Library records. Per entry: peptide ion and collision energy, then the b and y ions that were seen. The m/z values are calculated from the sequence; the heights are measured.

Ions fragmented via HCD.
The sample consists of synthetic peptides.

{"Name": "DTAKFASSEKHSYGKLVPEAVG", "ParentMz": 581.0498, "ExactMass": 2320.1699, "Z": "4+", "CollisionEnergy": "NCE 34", "peaks": {"175.108": [100, "y2"], "217.082": [33, "b2"], "246.145": [4, "y3"], "288.119": [6, "b3"], "416.214": [15, "b4"], "472.240": [8, "y5"], "505.272": [5, "y14+++"], "546.602": [7, "b15+++"], "563.282": [36, "b5"], "563.293": [36, "y16+++"], "584.297": [12, "b16+++"], "601.794": [9, "b11++"], "617.320": [30, "b17+++"], "634.320": [24, "b6"], "635.995": [9, "y18+++"], "645.310": [23, "b12++"], "692.685": [26, "b19+++"], "716.364": [78, "b20+++"], "721.352": [9, "b7"], "726.841": [7, "b13++"], "755.352": [8, "b14++"], "757.404": [12, "y14++"], "819.400": [12, "b15++"], "875.942": [13, "b16++"], "925.476": [24, "b17++"], "937.426": [7, "b9"], "1065.521": [16, "b10"]}}

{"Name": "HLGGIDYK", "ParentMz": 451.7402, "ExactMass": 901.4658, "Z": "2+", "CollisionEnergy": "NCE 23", "peaks": {"147.113": [22, "y1"], "251.150": [46, "b2"], "310.176": [90, "y2"], "425.203": [25, "y3"], "593.304": [100, "b6"], "652.330": [51, "y6"], "756.367": [9, "b7"], "765.414": [20, "y7"]}}

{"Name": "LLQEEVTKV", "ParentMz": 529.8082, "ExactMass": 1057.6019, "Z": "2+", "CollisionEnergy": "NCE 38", "peaks": {"118.086": [28, "y1"], "227.175": [61, "b2"], "246.181": [100, "y2"], "347.229": [92, "y3"], "446.297": [26, "y4"], "575.340": [41, "y5"], "704.383": [56, "y6"], "832.441": [82, "y7"], "945.525": [29, "y8"]}}

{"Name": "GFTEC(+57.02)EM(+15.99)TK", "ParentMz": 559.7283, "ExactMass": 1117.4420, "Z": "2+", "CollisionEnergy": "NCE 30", "peaks": {"147.113": [10, "y1"], "205.097": [47, "b2"], "248.160": [12, "y2"], "306.145": [17, "b3"], "342.638": [6, "y5++"], "395.196": [15, "y3"], "407.159": [4, "y6++"], "435.187": [1, "b4"], "457.683": [24, "y7++"], "524.238": [20, "y4"], "531.218": [3, "y8++"], "684.269": [100, "y5"], "813.312": [57, "y6"], "914.359": [86, "y7"], "972.344": [1, "b8"]}}

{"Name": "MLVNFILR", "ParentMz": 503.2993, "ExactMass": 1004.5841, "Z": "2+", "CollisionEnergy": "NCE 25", "peaks": {"175.119": [4, "y1"], "245.132": [52, "b2"], "288.203": [6, "y2"], "344.200": [9, "b3"], "381.237": [6, "y6++"], "401.287": [8, "y3"], "437.779": [4, "y7++"], "458.243": [2, "b4"], "548.355": [14, "y4"], "605.312": [2, "b5"], "662.398": [53, "y5"], "718.396": [1, "b6"], "761.467": [100, "y6"], "874.551": [19, "y7"]}}

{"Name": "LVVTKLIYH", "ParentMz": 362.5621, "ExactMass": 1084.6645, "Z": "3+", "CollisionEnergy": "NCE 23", "peaks": {"156.077": [100, "y1"], "213.160": [29, "b2"], "273.158": [1, "y4++"], "312.228": [1, "b3"], "319.140": [75, "y2"], "337.205": [35, "y5++"], "387.729": [69, "y6++"], "413.276": [1, "b4"], "432.224": [35, "y3"], "437.263": [79, "y7++"], "486.797": [37, "y8++"], "541.371": [3, "b5"], "545.308": [67, "y4"], "654.455": [4, "b6"], "673.403": [51, "y5"], "774.451": [64, "y6"], "873.519": [4, "y7"]}}